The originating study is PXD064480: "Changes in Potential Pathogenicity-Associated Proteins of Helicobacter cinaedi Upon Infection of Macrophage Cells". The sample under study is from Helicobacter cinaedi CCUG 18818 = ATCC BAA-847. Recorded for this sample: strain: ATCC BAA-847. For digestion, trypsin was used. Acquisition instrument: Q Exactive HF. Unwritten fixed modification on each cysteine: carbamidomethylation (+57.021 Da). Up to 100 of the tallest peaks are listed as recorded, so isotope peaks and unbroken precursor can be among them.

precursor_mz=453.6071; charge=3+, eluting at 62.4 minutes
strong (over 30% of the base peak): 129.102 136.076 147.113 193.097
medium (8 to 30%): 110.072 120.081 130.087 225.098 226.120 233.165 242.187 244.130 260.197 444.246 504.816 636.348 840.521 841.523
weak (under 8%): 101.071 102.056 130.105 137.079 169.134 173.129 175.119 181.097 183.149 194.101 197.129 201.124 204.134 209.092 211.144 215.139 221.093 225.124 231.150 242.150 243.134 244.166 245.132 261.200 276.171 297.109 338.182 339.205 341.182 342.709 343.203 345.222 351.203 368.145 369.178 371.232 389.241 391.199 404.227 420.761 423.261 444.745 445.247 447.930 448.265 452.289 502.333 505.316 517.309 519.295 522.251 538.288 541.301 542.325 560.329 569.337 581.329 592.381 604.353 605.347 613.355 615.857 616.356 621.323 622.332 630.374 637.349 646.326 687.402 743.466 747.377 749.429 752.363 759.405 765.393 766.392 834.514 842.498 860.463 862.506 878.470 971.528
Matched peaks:
147.113	y1 +K
260.197	y2 +L
389.241	y3 +E
502.333	y4 +L
630.374	y5 +Q
743.466	y6 +L
840.521	y7 +P
420.761	y7++
542.325	y9++ +DK
615.857	y10++ +F
276.171	b2 +KF
391.199	b3 +D
519.295	b4 +K
129.102	y1-H2O
130.087	y1-NH3
242.187	y2-H2O
371.232	y3-H2O
613.355	y5-NH3
541.301	b9-H2O++
447.930	prec-NH3+++
339.205	internal PLQ
341.182	internal DKP
452.289	internal PLQL
581.329	internal PLQLE
101.071	immonium Q
102.056	immonium E
120.081	immonium F
130.105	y1-H2O iso1
261.200	y2 iso1
448.265	prec-NH3+++ iso1
616.356	y10++ iso1
841.523	y7 iso1
Match: KFDKPLQLELK
Confidence: very high
Mods: none
Chemical formula: C64H107N15O17
Calculated mass: 1357.7969 Da
Precursor mass error: +1.9 ppm
Bond coverage: 10 of 10
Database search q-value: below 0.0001
Protein: GGDEF domain-containing protein (HCBAA847_1387, A0AAI8MPD5)
Taxon: Helicobacter cinaedi
Neutral mass: 1357.799 Da
Residues whose order the peaks leave open: none